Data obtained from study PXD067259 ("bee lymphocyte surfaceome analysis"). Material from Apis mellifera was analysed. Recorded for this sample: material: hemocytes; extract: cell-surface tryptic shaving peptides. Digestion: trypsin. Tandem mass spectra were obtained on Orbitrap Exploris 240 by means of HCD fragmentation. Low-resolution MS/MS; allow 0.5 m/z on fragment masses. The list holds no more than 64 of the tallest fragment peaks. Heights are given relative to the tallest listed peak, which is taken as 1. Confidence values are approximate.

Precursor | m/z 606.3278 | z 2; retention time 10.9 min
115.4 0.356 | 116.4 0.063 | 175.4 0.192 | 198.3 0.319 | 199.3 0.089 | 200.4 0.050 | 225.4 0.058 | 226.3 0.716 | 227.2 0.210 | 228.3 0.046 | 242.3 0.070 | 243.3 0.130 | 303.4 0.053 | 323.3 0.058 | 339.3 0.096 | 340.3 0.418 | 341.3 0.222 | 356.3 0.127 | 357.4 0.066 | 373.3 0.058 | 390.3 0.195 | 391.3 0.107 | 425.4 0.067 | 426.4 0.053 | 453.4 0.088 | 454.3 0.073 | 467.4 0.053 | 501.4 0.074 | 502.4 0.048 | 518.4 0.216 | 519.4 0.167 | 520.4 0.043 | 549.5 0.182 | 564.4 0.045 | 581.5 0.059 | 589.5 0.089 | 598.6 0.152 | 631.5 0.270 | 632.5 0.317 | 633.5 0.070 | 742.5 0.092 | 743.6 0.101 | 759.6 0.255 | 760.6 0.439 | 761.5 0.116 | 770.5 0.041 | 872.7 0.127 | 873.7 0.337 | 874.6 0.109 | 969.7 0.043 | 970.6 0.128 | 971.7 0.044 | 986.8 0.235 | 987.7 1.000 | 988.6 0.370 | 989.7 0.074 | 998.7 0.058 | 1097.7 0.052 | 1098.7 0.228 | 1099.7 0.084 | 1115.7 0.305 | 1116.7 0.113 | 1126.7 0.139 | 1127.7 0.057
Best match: PQNLQLQSQR, 0.99
Modifications: none
Theoretical neutral mass: 1210.6418 Da
Bonds covered: 8 of 9
Protein: Hexamerin 110 (Hex110, A0A7M6UMR7)
Location: 327-336
Protein's organism: Apis mellifera
Neutral mass: 1210.641 Da
Order not shown by the fragments: P1-Q2
What each peak is: 175.4 [y1] | 198.3 [a2] | 226.3 [b2] | 303.4 [y2] | 323.3 [b3-NH3] | 340.3 [b3] | 373.3 [y3-NH3] | 390.3 [y3] | 425.4 [a4] | 453.4 [b4] | 501.4 [y4-NH3] | 518.4 [y4] | 564.4 [b5-NH3] | 581.5 [b5] | 631.5 [y5] | 742.5 [y6-NH3] | 759.6 [y6] | 872.7 [y7] | 969.7 [y8-NH3] | 986.8 [y8] | 1097.7 [y9-NH3]